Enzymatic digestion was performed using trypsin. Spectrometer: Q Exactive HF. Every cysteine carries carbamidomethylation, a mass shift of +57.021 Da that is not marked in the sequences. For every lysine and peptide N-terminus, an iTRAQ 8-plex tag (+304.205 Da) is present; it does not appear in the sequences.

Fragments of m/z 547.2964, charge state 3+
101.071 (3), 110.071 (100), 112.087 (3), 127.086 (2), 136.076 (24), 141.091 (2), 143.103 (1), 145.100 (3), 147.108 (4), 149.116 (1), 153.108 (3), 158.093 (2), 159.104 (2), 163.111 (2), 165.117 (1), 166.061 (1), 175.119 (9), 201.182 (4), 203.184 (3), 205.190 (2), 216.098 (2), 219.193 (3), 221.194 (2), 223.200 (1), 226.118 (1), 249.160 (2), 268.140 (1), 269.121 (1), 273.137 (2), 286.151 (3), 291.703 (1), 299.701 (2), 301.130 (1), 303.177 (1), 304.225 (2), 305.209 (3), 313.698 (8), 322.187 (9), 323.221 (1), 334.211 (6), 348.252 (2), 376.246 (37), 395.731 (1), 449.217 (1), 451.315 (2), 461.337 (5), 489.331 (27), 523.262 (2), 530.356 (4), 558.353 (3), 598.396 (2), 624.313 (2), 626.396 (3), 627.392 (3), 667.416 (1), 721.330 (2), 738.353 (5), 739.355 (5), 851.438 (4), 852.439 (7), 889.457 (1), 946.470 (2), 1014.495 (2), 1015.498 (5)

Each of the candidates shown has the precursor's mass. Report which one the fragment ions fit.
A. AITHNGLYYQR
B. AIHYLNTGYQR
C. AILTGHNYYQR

Choice B (AIHYLNTGYQR).

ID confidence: 99%
Labelled peaks: 110.071 Imm-H | 376.246 b1 | 489.331 b2 | 136.076 Imm-Y | 175.119 y1 | 313.698 b3++ | 461.337 a2 | 738.353 y6 | 851.438 y7 | 626.396 b3 | 101.071 Imm-Q | 286.151 y2-NH3 | 112.087 Imm-R-NH3 | 624.313 y5 | 158.093 y1-NH3 | 348.252 a1 | 216.098 int NT | 1014.495 y8 | 273.137 int HY-CO | 721.330 y6-NH3 | 523.262 y4 | 598.396 a3 | 301.130 int HY | 303.177 y2 | 449.217 y3-NH3